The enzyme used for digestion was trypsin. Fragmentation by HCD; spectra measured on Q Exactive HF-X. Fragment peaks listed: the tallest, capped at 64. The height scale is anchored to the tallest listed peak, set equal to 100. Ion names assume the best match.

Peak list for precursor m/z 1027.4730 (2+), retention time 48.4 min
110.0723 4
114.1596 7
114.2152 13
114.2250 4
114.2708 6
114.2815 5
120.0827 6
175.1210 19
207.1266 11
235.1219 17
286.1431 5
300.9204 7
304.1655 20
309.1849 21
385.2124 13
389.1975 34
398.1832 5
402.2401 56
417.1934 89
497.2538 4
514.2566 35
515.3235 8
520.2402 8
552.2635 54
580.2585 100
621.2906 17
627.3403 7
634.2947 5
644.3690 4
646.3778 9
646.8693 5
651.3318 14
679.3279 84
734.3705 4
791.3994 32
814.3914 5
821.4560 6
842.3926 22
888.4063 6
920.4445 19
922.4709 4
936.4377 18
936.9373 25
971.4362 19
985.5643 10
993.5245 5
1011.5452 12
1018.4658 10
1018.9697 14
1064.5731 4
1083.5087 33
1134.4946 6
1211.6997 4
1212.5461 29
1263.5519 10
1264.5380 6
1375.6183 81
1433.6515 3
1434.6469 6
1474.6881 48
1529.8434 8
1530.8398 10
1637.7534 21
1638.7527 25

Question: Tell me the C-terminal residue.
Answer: R, arginine.

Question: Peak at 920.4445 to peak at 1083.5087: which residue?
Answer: The gap comes to 163.0642. The residue that fits is tyrosine (Y), residue mass 163.0633.

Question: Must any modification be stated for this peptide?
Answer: Yes. Mods: cyclisation to pyroglutamate on the N-terminus.

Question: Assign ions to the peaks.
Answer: 175.1210 [y1]; 304.1655 [y2]; 520.2402 [y4]; 621.2906 [y5]; 734.3705 [y6]; 791.3994 [y7]; 920.4445 [y8]; 1083.5087 [y9]; 1212.5461 [y10]; 1375.6183 [y11]; 1474.6881 [y12]; 1637.7534 [y13]; 936.4377 [y15²⁺]; 417.1934 [b4]; 580.2585 [b5]; 679.3279 [b6]; 842.3926 [b7]; 971.4362 [b8]; 1134.4946 [b9]; 1263.5519 [b10]; 1433.6515 [b12]; 389.1975 [a4]; 552.2635 [a5]; 651.3318 [a6]; 1018.4658 [parent-H2O²⁺]; 207.1266 [int PH-CO]; 235.1219 [int PH]; 497.2538 [int PHYV]; 110.0723 [imm(H)]; 936.9373 [y15²⁺ 13C]; 1018.9697 [parent-H2O²⁺ 13C]; 1434.6469 [b12 13C]; 1638.7527 [y13 13C]

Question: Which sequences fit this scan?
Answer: (-17.03)-QAPHYVYEYEGLTSEER
Match probability: 99%

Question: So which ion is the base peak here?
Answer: The signal at m/z 580.2585 corresponds to b5, namely the first 5 residues (QAPHY), charge 1+.

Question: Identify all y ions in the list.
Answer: y1, y2, y4, y5, y6, y7, y8, y9, y10, y11, y12, y13 and y15.

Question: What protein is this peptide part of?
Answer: Glutamate--tRNA ligase (gltX, A0AB35G0R2, Leuconostoc gelidum), residues 129 to 145; it is shared, with other genes numbering 1.